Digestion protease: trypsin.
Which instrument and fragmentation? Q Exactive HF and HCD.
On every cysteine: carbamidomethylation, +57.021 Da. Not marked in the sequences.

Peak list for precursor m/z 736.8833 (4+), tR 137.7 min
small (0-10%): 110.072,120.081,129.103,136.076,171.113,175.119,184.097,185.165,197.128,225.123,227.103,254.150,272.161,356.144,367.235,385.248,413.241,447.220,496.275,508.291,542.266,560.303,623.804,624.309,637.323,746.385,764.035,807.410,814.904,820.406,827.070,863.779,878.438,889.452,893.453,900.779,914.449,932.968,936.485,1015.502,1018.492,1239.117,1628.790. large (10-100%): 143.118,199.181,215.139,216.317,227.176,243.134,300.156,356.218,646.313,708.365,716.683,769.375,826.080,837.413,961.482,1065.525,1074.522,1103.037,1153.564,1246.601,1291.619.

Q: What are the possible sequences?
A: LLELGITGPEGHVLSHPEEVEAEAVYR, probability 99%

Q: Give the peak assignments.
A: [(110.072, "H immonium"), (136.076, "Y immonium"), (143.118, "int(LG-CO)"), (171.113, "int(LG)"), (175.119, "y1+"), (197.128, "int(IT-H2O)"), (199.181, "a2+"), (215.139, "int(IT)"), (225.123, "int(LE-H2O)"), (227.103, "int(PE)"), (227.176, "b2+"), (243.134, "int(LE)"), (254.150, "int(GIT-H2O)"), (272.161, "int(GIT)"), (300.156, "int(ELG)"), (356.144, "int(PEE)"), (356.218, "b3+"), (385.248, "int(LGIT)"), (413.241, "int(LELG)"), (508.291, "y4+"), (637.323, "y5+"), (646.313, "y11++"), (708.365, "y6+"), (716.683, "y19+++"), (746.385, "b21+++"), (769.375, "y21+++"), (814.904, "y14++"), (826.080, "y23+++"), (837.413, "y7+"), (863.779, "y24+++"), (932.968, "y16++"), (936.485, "y8+"), (961.482, "y17++"), (1065.525, "y9+"), (1074.522, "y19++"), (1103.037, "y20++"), (1153.564, "y21++"), (1291.619, "y11+"), (1628.790, "y14+")]

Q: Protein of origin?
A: Dihydropyrimidinase-related protein 4 (DPYSL4, O14531), residues 212 to 238.

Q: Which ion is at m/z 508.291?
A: It is y4+ at m/z 508.291: the last 4 residues (AVYR), charge 1+.

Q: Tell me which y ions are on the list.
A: y1, y4, y5, y6, y7, y8, y9, y11, y14, y16, y17, y19, y20, y21, y23 and y24.

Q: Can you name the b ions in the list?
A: b2, b3 and b21.